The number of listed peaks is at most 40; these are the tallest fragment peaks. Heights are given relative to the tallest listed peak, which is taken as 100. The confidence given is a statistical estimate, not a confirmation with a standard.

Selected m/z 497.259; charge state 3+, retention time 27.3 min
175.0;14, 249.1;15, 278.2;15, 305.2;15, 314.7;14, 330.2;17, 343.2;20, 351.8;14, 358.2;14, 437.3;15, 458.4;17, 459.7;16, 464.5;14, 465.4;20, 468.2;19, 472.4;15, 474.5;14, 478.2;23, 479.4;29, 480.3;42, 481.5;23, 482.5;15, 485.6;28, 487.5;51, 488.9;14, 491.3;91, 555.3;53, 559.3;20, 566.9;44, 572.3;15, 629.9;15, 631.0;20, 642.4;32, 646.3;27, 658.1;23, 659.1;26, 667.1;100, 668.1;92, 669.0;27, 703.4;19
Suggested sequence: [+229.1629]-QGSGSGQSPSRGR
Certainty: 0.99
PTMs: a TMT 6/10/11-plex tag on the N-terminus; Molecular formula: C55[13C]4H101N22[15N]O22; Cleavages seen: 7 of 12; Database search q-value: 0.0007; Source protein: Hornerin (HRNR, Q86YZ3); Protein's organism: Homo sapiens
Fragment annotation: y1 at 175.0, y5 at 572.3, y12^2+ at 566.9, b1 at 358.2, b4 at 559.3, b5 at 646.3, b6 at 703.4, b8^2+ at 459.7, b11^2+ at 629.9, y6^2+ or a1 at 330.2, p-H2O^3+ at 491.3

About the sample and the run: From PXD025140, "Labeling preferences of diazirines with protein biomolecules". The sample was prepared from Homo sapiens. Proteolytic enzyme: trypsin. Spectra from Orbitrap Fusion, fragmentation method CID. The fragment scans are low resolution (about ±0.5 m/z).